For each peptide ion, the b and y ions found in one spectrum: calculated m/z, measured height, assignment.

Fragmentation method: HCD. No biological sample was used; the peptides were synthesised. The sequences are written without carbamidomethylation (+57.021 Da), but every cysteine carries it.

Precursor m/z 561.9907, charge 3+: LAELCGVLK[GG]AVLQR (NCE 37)
> 175.119/20 = y1
> 185.128/37 = b2
> 303.178/17 = y2
> 314.171/25 = b3
> 414.756/12 = y6++
> 416.262/49 = y3
> 427.255/7 = b4
> 471.298/10 = y7++
> 515.330/46 = y4
> 520.832/2 = y8++
> 549.343/2 = y9++
> 586.367/100 = y5
> 629.358/8 = y10++
> 644.307/4 = b6
> 685.900/3 = y11++
> 743.376/7 = b7
> 828.505/56 = y6
> 941.589/65 = y7
> 1040.657/13 = y8
> 1097.679/42 = y9
> 1257.710/18 = y10
> 1370.794/3 = y11

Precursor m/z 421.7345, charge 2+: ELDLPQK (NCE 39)
> 147.113/10 = y1
> 243.134/1 = b2
> 275.171/18 = y2
> 372.224/100 = y3
> 485.308/9 = y4
> 600.335/7 = y5

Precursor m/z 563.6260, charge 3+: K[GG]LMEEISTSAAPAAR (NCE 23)
> 175.119/1 = y1
> 207.627/16 = y4++
> 243.145/8 = y5++
> 317.193/2 = y3
> 322.180/8 = y7++
> 356.229/6 = b2
> 372.704/12 = y8++
> 414.246/100 = y4
> 416.220/7 = y9++
> 429.723/9 = b6++
> 473.239/17 = b7++
> 485.283/69 = y5
> 487.270/4 = b3
> 523.763/3 = b8++
> 556.320/67 = y6
> 567.279/2 = b9++
> 602.798/5 = b10++
> 616.312/7 = b4
> 638.316/8 = b11++
> 643.352/61 = y7
> 744.400/27 = y8
> 745.355/43 = b5
> 831.432/19 = y9
> 858.439/42 = b6
> 945.471/17 = b7
> 1046.519/7 = b8
> 1133.551/3 = b9
> 1204.588/3 = b10
> 1275.625/3 = b11